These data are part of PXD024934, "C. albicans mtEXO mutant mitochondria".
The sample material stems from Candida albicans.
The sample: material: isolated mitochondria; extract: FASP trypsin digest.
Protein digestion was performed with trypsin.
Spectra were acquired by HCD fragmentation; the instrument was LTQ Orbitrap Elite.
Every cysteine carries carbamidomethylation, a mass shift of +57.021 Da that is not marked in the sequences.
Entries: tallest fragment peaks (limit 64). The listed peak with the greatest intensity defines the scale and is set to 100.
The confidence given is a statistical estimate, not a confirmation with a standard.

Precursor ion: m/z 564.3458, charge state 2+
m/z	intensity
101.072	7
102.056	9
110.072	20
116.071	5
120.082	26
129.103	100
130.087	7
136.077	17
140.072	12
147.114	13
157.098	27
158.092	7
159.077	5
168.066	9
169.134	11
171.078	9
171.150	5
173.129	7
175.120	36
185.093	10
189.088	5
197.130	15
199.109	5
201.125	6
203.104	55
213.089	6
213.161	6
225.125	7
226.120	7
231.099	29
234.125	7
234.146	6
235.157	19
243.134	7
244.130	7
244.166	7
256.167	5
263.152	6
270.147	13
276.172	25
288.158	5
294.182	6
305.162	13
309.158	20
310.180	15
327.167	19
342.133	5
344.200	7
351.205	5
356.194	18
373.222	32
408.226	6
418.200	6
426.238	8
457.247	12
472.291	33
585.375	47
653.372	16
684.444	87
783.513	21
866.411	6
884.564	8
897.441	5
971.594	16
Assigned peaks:
mz,ion
175.120,y1 +R
373.222,y3 +PT
472.291,y4 +V
585.375,y5 +L
684.444,y6 +V
783.513,y7 +V
884.564,y8 +T
971.594,y9 +S
157.098,b2 +GV
244.130,b3 +S
158.092,y1-17
356.194,y3-17
226.120,b3-18
327.167,b4-18
426.238,b5-18
129.103,a2
169.134,internal-VP-28
171.078,internal-ST-18
173.129,internal-TV-28
189.088,internal-ST
197.130,internal-VP
199.109,internal-PT
201.125,internal-TV
213.161,internal-VL
270.147,internal-VST-18
288.158,internal-VST
ID: GVSTVVLVPTR
Confidence: 99%
Mods: none
Calculated mass: 1126.6710 Da
Precursor mass error: +5.4 ppm
Explained intensity: 55%
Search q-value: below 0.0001
Source protein: ATP-dependent RNA helicase MSS116, mitochondrial (MSS116, Q5APM7)
Residues whose order the peaks leave open: G1-V2, P9-T10